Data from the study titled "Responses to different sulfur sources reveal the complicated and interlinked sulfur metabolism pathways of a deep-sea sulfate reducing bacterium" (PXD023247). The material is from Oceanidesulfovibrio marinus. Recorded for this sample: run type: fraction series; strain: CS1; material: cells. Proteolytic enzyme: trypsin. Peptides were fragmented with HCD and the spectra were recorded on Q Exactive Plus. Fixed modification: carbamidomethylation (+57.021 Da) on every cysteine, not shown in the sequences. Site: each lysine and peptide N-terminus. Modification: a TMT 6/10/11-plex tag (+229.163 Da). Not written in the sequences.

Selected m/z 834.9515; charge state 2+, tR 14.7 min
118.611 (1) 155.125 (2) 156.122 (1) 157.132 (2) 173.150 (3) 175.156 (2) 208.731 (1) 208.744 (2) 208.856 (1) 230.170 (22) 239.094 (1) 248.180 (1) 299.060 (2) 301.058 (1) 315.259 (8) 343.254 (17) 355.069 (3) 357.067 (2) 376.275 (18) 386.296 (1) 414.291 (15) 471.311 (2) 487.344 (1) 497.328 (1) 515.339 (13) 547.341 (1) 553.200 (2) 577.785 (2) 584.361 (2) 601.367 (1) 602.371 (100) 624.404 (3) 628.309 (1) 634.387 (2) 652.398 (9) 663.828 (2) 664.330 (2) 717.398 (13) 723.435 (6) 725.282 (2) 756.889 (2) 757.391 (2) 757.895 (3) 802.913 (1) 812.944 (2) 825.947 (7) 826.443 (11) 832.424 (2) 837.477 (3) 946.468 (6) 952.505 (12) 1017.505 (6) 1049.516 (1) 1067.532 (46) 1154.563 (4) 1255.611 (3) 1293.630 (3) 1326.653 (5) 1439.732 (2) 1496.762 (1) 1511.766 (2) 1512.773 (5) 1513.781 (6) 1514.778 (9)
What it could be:
1) IATHANDDPEK - high
PTMs: only the fixed ones | Theoretical neutral mass: 1667.8884 Da | Error: +0.0 ppm | Backbone bonds with an ion: 9 of 10 | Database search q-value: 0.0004 | Protein match: Multidrug transporter (DQK91_16395, A0A6P1ZCX5) | Location: 11-21 | Protein's organism: Oceanidesulfovibrio marinus | Residues the ladder does not order: P9-E10
Peak assignments:
118.611 (1)(?) 155.125 (2)(?) 156.122 (1)(?) 157.132 (2)(?) 173.150 (3)(?) 175.156 (2)(?) 208.731 (1)(?) 208.744 (2)(?) 208.856 (1)(?) 230.170 (22)(cleaved tag) 239.094 (1)(?) 248.180 (1)(?) 299.060 (2)(?) 301.058 (1)(?) 315.259 (8)(a1) 343.254 (17)(b1) 355.069 (3)(?) 357.067 (2)(?) 376.275 (18)(y1) 386.296 (1)(a2) 414.291 (15)(b2) 471.311 (2)(?) 487.344 (1)(a3) 497.328 (1)(b3-H2O) 515.339 (13)(b3) 547.341 (1)(?) 553.200 (2)(?) 577.785 (2)(y8^2) 584.361 (2)(y3-H2O) 601.367 (1)(?) 602.371 (100)(y3) 624.404 (3)(a4) 628.309 (1)(y9^2) 634.387 (2)(b4-H2O) 652.398 (9)(b4) 663.828 (2)(y10^2) 664.330 (2)(y10^2 M+1) 717.398 (13)(y4) 723.435 (6)(b5) 725.282 (2)(?) 756.889 (2)(?) 757.391 (2)(?) 757.895 (3)(?) 802.913 (1)(?) 812.944 (2)(?) 825.947 (7)(precursor-H2O^2) 826.443 (11)(precursor-NH3^2) 832.424 (2)(y5) 837.477 (3)(b6) 946.468 (6)(y6) 952.505 (12)(b7) 1017.505 (6)(y7) 1049.516 (1)(b8-H2O) 1067.532 (46)(b8) 1154.563 (4)(y8) 1255.611 (3)(y9) 1293.630 (3)(b10) 1326.653 (5)(y10) 1439.732 (2)(?) 1496.762 (1)(?) 1511.766 (2)(?) 1512.773 (5)(?) 1513.781 (6)(?) 1514.778 (9)(?)